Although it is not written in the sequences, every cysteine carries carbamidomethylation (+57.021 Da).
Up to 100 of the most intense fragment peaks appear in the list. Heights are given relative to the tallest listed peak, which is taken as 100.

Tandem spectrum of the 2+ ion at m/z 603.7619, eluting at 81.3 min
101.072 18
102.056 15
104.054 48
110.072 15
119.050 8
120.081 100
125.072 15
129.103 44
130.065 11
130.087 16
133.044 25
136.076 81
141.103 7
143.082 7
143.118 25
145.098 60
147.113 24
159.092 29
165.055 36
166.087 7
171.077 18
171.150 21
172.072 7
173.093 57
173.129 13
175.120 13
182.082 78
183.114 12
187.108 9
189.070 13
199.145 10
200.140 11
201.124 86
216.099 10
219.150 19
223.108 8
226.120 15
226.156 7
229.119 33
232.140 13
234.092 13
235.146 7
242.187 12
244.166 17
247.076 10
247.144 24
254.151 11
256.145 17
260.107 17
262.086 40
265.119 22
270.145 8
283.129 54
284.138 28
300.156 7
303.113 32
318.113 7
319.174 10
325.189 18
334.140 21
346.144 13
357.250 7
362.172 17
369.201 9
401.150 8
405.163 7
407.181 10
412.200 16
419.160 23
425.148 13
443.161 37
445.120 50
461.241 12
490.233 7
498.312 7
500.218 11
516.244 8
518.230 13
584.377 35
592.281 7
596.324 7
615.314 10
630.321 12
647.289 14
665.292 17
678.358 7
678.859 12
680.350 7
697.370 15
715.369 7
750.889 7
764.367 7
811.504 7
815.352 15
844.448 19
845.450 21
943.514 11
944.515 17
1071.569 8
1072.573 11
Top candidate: TAMDVFVCTY
Estimated probability: 0.99
PTMs: only the fixed ones
Matched intensity: 37%
Cleavages seen: 7 of 9
Protein: Vitamin D-binding protein (GC, P02774)
Protein's organism: Homo sapiens
Specificity: one end was not made by the enzyme
Order taken from the database: T1-A2, M3-D4
Peak labels: 104.054 [imm. M], 120.081 [imm. F], 133.044 [imm. C(cam)], 136.076 [imm. Y], 145.098 [a2], 173.093 [b2], 182.082 [y1], 265.119 [y2-H2O], 283.129 [y2], 318.113 [AMD internal], 346.144 [MDV internal], 362.172 [DVF internal], 401.150 [b4-H2O], 419.160 [b4], 425.148 [y3-H2O], 443.161 [y3], 461.241 [DVFV internal], 490.233 [a5], 500.218 [b5-H2O], 518.230 [b5], 647.289 [b6-H2O], 665.292 [b6], 764.367 [b7]

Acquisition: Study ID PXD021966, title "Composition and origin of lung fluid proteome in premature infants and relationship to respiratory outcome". Species: Homo sapiens. Sample conditions: material: blood plasma; clinical group: intubated premature infant with lung injury. Proteins were proteolysed with trypsin. Spectra from Q Exactive, fragmentation method HCD.